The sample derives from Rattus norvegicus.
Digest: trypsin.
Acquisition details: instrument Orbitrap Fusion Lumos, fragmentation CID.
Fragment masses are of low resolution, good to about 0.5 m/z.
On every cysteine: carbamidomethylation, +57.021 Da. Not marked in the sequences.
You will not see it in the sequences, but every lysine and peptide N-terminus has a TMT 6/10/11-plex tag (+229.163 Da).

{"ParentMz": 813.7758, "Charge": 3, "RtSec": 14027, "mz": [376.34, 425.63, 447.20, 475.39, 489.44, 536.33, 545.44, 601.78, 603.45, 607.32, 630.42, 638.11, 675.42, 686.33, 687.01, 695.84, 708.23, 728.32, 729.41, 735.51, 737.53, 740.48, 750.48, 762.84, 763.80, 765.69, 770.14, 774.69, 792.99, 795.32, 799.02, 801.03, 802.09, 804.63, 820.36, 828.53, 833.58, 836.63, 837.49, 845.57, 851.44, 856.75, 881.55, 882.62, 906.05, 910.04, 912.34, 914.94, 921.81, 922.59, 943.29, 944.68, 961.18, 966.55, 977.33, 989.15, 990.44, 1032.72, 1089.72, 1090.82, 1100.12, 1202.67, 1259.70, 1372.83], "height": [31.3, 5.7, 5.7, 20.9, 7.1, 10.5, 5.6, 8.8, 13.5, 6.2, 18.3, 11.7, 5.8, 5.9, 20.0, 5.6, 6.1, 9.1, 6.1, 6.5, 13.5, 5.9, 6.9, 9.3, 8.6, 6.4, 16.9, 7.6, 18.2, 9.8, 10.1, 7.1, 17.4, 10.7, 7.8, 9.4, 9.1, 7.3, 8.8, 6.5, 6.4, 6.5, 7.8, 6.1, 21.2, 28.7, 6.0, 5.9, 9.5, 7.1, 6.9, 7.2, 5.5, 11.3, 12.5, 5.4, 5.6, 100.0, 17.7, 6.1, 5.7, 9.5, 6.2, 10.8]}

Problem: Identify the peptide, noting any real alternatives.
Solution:
  EGSIGDMAVLGITESFQVK [99%]

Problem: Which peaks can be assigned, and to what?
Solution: y_1 at 376.34, y_2 at 475.39, y_3 at 603.45, y_4 at 750.48, y_5 at 837.49, y_6 at 966.55, b_8 at 990.44, b_9 at 1089.72, b_9^2+ at 545.44, b_10 at 1202.67, b_10^2+ at 601.78, b_11 at 1259.70, b_11^2+ at 630.42, b_12 at 1372.83, b_12^2+ at 687.01, b_13^2+ at 737.53, b_14^2+ at 802.09, b_15^2+ at 845.57, b_18^2+ at 1032.72, b_9-18^2+ at 536.33, b_14-18^2+ at 792.99, b_15-18^2+ at 836.63, b_16-18^2+ at 910.04, b_9 13C at 1090.82

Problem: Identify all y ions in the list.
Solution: y1, y2, y3, y4, y5 and y6.

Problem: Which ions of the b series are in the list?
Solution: b8, b9, b10, b11, b12, b13, b14, b15 and b18.

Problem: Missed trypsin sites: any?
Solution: Zero missed sites.

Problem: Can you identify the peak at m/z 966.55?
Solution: The identity of the m/z 966.55 peak is y_6: the last 6 residues (ESFQVK), charge 1+.